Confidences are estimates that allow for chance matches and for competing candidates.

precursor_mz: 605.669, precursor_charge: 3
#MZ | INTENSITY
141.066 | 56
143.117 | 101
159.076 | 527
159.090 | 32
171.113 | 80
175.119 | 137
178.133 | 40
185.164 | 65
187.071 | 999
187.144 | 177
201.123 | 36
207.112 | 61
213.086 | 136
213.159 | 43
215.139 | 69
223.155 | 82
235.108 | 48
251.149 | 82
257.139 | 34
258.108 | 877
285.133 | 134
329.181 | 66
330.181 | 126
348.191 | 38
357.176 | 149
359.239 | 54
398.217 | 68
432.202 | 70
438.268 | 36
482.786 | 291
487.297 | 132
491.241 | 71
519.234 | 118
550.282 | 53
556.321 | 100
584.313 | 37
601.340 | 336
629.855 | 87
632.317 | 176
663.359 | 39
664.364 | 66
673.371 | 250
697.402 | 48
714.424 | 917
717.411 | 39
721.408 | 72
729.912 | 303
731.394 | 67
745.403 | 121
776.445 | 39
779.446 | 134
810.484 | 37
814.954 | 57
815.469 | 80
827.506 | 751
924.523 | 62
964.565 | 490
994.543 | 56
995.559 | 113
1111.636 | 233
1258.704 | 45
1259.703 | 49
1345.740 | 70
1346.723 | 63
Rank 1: DAAVLSFFHILNGAALR (0.99)
PTMs: none
Bond coverage: 13 of 16
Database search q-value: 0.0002
Protein: Leucine-rich PPR motif-containing protein, mitochondrial (Lrpprc, Q5SGE0)
Protein's organism: Rattus norvegicus
Observed mass: 1813.985 Da
Peaks accounted for: 143.12: internal-AV-CO; 159.08: a2; 171.11: internal-AV; 175.12: y1; 185.16: internal-VL-CO; 187.07: b2; 201.12: internal-LS; 207.11: internal-SF-CO; 213.16: internal-VL; 223.16: internal-HI-CO; 235.11: internal-SF; 251.15: internal-HI; 257.14: internal-FH-CO; 258.11: b3; 285.13: internal-FH; 329.18: a4; 330.18: internal-LSF-H2O; 348.19: internal-LSF; 357.18: b4; 359.24: y3; 398.22: internal-FHI; 432.20: internal-FFH; 482.79: y9++; 487.30: y5; 519.23: internal-SFFH; 556.32: y10++; 584.31: y6-NH3; 601.34: y6; 629.86: y11++; 664.36: y12-H2O++; 673.37: y12++; 697.40: y7-NH3; 714.42: y7; 729.91: y13++; 779.45: y14++; 810.48: y8-NH3; 827.51: y8; 964.57: y9; 1111.64: y10; 1258.70: y11; 1259.70: y11 isotope; 1345.74: y12

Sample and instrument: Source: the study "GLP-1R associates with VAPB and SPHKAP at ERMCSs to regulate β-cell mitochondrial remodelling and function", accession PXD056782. The material is from Rattus norvegicus. Sample details: material: beta cell line (insulinoma cells); extract: anti-FLAG co-immunoprecipitate, on-bead tryptic digest. The sample was digested using trypsin. The instrument in this experiment was Q Exactive; ions were fragmented by HCD.